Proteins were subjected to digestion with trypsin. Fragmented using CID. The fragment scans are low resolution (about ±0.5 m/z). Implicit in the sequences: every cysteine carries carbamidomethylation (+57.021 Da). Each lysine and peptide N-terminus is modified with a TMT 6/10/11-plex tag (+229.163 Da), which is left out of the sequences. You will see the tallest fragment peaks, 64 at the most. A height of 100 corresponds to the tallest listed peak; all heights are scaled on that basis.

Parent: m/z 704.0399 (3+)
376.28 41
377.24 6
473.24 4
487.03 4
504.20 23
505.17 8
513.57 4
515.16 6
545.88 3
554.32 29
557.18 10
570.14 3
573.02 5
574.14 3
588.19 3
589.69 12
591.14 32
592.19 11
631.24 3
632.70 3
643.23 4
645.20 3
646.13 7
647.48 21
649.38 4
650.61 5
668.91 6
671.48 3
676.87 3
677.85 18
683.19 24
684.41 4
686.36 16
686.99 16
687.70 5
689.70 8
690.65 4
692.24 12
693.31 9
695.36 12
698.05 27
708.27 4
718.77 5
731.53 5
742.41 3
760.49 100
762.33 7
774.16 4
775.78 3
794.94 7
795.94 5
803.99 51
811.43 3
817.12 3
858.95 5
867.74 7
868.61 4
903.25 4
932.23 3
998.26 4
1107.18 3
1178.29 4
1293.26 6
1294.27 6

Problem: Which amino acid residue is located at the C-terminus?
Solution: That is lysine (K).

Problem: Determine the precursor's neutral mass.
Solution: 2109.098 Da, i.e. (m/z − 1.00728) × 3.

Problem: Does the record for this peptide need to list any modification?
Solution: No, none to report.

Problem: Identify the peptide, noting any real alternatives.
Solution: ESAEQEGFADILSQK
Chance of being right: 99%
Lower-ranked matches: none close

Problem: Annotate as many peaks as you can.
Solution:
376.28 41 y1
377.24 6 y1 isotope
473.24 4 none
487.03 4 none
504.20 23 y2
505.17 8 y2 isotope
513.57 4 none
515.16 6 none
545.88 3 none
554.32 29 b8²⁺
557.18 10 none
570.14 3 none
573.02 5 none
574.14 3 none
588.19 3 none
589.69 12 b9²⁺
591.14 32 y3
592.19 11 y3 isotope
631.24 3 none
632.70 3 none
643.23 4 none
645.20 3 none
646.13 7 b4
647.48 21 b10²⁺
649.38 4 none
650.61 5 none
668.91 6 y10²⁺
671.48 3 none
676.87 3 none
677.85 18 none
683.19 24 none
684.41 4 none
686.36 16 y4-H2O
686.99 16 none
687.70 5 none
689.70 8 none
690.65 4 none
692.24 12 none
693.31 9 none
695.36 12 none
698.05 27 precursor-H2O³⁺
708.27 4 none
718.77 5 none
731.53 5 none
742.41 3 none
760.49 100 b12²⁺
762.33 7 none
774.16 4 b5
775.78 3 none
794.94 7 none
795.94 5 none
803.99 51 b13²⁺
811.43 3 none
817.12 3 none
858.95 5 none
867.74 7 none
868.61 4 none
903.25 4 b6
932.23 3 none
998.26 4 none
1107.18 3 none
1178.29 4 b9
1293.26 6 none
1294.27 6 none

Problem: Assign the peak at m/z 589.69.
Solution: The ion at m/z 589.69 is b9²⁺, corresponding to the first 9 residues (ESAEQEGFA), charge 2+.

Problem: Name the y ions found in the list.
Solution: y1, y2, y3 and y10.

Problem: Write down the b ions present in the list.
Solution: b4, b5, b6, b8, b9, b10, b12 and b13.

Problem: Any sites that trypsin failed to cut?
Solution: No, none.